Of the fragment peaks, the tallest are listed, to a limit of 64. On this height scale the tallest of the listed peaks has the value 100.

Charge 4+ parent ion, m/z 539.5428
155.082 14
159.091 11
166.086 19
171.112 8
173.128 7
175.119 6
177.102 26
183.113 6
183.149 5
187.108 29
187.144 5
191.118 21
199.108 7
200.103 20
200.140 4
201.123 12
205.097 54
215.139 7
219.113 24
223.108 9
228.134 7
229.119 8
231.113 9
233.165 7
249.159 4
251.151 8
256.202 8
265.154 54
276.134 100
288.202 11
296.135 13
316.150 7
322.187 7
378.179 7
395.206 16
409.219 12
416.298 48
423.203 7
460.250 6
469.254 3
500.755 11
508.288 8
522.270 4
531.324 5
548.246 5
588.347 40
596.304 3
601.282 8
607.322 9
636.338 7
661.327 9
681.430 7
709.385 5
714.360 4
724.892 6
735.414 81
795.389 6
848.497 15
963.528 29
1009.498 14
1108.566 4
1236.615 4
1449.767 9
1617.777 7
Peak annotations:
| m/z | ion |
|---|---|
| 200.10 | b3 |
| 200.14 | y3-NH3++ |
| 228.13 | internal GAV |
| 296.14 | internal GTH |
| 316.15 | internal SLD |
| 395.21 | internal VGTH |
| 409.22 | internal GTHL |
| 416.30 | y3 |
| 531.32 | y4 |
| 588.35 | y5 |
| 601.28 | internal PTSSLD |
| 724.89 | y13++ |
| 735.41 | y6 |
| 848.50 | y7 |
| 963.53 | y8 |
Assignment: AGAVGTHLPTSSLDIFGDLRK
Estimated probability: 90%
Elemental formula: C95H155N27O30; Precursor mass error: -0.6 ppm; Share of listed intensity explained: 33%; Bond coverage: 8 of 20; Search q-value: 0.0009; Protein: Signal peptidase complex catalytic subunit SEC11C (Sec11c, Q9D8V7); Observed mass: 2154.142 Da; Order taken from the database: A1-A3, V4-L8, P9-L13, L19-K21

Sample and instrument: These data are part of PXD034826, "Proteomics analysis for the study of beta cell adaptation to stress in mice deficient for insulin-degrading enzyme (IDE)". This sample is of Mus musculus origin. Proteolysis was carried out with trypsin. Data acquired on timsTOF. Fragment m/z values are singly charged equivalents where a charge could be assigned, and as recorded otherwise.